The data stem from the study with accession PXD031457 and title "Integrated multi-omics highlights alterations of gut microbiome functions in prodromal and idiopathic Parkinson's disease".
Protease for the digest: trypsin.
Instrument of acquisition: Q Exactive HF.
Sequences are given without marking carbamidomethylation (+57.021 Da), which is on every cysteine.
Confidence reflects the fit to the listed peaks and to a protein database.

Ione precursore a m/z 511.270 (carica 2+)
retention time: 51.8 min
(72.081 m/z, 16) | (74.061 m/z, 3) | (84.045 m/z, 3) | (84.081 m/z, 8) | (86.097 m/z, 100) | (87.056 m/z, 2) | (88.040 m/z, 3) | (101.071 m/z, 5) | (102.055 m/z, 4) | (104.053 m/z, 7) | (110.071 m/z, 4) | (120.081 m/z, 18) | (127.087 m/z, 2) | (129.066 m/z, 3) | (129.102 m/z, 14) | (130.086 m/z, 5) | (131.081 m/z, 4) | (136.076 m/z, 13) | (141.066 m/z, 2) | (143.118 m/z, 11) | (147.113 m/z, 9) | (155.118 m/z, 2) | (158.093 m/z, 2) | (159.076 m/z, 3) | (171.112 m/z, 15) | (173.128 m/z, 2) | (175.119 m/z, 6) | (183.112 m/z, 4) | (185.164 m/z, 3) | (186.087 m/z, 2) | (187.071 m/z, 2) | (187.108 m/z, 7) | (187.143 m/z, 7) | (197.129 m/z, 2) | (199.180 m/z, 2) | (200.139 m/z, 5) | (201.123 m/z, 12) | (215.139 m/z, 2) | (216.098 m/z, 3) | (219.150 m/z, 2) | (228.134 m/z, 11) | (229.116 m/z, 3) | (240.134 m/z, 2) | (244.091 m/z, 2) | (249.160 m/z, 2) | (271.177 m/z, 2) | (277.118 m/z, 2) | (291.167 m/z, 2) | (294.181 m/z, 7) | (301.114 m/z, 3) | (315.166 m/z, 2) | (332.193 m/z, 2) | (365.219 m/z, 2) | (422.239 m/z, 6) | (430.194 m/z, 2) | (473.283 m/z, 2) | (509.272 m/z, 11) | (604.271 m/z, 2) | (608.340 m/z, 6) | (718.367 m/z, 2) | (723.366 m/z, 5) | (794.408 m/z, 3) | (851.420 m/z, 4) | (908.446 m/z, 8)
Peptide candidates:
1. LGGADVSGAFK	near certain, 99%
Mods: none
Calculated mass: 1020.5240 Da
Intensity explained: 73%
Observed mass: 1020.525 Da
Fragment annotation: 72.081 imm. V | 84.081 imm. K-NH3 | 86.097 imm. L/I | 88.040 imm. D | 101.071 GA-CO internal | 120.081 imm. F | 129.066 GA internal | 129.102 y1-H2O | 130.086 y1-NH3 | 143.118 a2 | 147.113 y1 | 159.076 AD-CO internal | 171.112 b2 | 186.087 GGA internal | 187.071 AD internal | 187.108 VS internal | 200.139 a3 | 216.098 SGA internal | 228.134 b3 | 244.091 GAD internal | 294.181 y2 | 301.114 GGAD internal | 315.166 VSGA internal | 365.219 y3 | 422.239 y4 | 509.272 y5 | 608.340 y6 | 723.366 y7 | 794.408 y8 | 851.420 y9 | 908.446 y10